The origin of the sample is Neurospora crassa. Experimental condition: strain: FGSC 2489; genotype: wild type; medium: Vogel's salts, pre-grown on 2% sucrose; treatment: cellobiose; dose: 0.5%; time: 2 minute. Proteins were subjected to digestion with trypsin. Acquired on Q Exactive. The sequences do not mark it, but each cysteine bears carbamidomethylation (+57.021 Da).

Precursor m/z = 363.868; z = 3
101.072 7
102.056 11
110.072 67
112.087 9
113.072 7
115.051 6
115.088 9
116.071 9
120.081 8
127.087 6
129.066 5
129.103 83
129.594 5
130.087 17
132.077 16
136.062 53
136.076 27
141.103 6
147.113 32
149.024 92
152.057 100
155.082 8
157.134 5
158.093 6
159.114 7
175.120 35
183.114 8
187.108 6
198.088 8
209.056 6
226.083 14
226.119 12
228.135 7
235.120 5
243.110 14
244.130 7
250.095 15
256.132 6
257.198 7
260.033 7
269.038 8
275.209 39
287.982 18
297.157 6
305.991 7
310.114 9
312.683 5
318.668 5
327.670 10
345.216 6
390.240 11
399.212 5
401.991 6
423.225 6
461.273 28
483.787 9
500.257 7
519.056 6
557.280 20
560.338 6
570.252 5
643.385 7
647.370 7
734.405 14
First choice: INQSSVADKK
Reliability: firm
Mods: none
Molecular formula: C45H80N14O17
Monoisotopic mass: 1088.5826 Da
Intensity explained: 27%
Backbone bonds with an ion: 8 of 9
From protein: COX assembly mitochondrial protein (NCU09250, Q7SF60)
Location: 57-66
Taxon: Neurospora crassa
Observed mass: 1088.582 Da
Stretches of unproven order: I1-N2
Peak assignments: 101.072 (Q immonium); 129.103 (y1-H2O); 129.594 (y2-NH3++); 130.087 (y1-NH3); 147.113 (y1); 187.108 (y3-NH3++); 228.135 (b2); 257.198 (y2-H2O); 275.209 (y2); 390.240 (y3); 423.225 (y8-NH3++); 461.273 (y4); 560.338 (y5); 647.370 (y6); 734.405 (y7)